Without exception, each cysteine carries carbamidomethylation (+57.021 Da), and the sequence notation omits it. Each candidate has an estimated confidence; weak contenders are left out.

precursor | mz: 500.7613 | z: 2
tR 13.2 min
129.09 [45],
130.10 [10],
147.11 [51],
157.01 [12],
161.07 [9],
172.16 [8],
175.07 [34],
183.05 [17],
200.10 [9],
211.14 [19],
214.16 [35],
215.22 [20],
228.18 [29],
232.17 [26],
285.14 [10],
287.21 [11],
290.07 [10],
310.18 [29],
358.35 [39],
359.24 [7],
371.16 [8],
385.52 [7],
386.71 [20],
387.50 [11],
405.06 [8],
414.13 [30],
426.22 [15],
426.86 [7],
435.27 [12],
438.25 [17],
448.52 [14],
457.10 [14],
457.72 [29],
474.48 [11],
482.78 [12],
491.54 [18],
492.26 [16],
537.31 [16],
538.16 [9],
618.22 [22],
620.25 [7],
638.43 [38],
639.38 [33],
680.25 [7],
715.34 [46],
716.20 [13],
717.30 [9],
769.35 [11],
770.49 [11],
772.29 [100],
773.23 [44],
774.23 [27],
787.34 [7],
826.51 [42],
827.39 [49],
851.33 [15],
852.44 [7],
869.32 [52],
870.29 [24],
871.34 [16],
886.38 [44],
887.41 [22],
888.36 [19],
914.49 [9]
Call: SSGMTVKYK (0.99)
Formula: C43H73N11O14S
Calculated mass: 999.5059 Da
Peptide ends: one end was not made by the enzyme
Order not fixed by the main ion series: Y8-K9
Labelled peaks: 129.09: y1-H2O; 147.11: y1 or a2; 157.01: b2-H2O; 175.07: b2; 214.16: b3-H2O; 232.17: b3; 310.18: y2; 385.52: y6++; 414.13: y7++; 438.25: y3; 537.31: y4; 620.25: y5-H2O; 638.43: y5; 769.35: y6; 826.51: y7

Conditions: This one is from Sus scrofa domesticus. Sample details: strain: Duroc; material: seminal plasma extracellular vesicles; method: nano-LC C18, Orbitrap Fusion Lumos, positive mode, data-dependent acquisition. Peptides were generated by digestion with trypsin. Frag. method: HCD. Fragment tolerance: 0.5 m/z.